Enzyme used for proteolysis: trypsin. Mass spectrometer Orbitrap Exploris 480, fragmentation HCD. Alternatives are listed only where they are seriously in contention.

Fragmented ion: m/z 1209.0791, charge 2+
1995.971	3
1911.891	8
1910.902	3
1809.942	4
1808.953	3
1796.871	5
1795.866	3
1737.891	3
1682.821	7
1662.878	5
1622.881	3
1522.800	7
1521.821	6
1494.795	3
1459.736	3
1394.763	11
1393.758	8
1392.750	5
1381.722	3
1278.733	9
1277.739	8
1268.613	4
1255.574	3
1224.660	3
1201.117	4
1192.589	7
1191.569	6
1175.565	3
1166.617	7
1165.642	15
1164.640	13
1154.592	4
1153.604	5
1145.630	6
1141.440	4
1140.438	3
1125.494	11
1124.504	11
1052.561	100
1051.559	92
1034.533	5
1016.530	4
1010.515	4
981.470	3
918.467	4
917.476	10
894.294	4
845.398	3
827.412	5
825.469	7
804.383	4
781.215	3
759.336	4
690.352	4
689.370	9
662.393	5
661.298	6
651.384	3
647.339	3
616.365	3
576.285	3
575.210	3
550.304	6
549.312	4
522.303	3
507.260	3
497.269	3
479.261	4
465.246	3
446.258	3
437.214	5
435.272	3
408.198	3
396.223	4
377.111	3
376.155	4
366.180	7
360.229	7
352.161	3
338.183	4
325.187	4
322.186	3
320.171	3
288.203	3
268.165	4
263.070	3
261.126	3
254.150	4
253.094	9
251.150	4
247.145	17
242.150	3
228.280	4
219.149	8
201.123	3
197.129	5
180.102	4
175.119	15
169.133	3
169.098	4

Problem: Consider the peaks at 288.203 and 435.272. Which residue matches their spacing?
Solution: A difference of 147.069 is observed; it matches phenylalanine (F), residue mass 147.068.

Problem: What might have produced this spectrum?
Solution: VFIM[+15.9949]DNC[+57.0215]EDLIPEYLNFIR - very high

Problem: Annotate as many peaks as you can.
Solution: 175.12 (y1), 219.15 (a2), 247.15 (b2), 288.20 (y2), 360.23 (b3), 376.16 (int(IM[+15.9949]D)), 377.11 (int(M[+15.9949]DN)), 408.20 (int(FIM[+15.9949])), 435.27 (y3), 507.26 (b4), 549.31 (y4), 662.39 (y5), 825.47 (y6), 1034.53 (y8-NH3), 1051.56 (y8), 1052.56 (y8 isotope), 1140.44 (b9), 1141.44 (b9 isotope), 1164.64 (y9), 1165.64 (y9 isotope), 1277.74 (y10), 1278.73 (y10 isotope), 1392.75 (y11), 1521.82 (y12), 1795.87 (y14), 1796.87 (y14 isotope), 1910.90 (y15)

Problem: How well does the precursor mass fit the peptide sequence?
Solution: A theoretical m/z of 1209.0794 puts the error at -0.3 ppm.

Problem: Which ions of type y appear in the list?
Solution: y1, y2, y3, y4, y5, y6, y8, y9, y10, y11, y12, y14 and y15.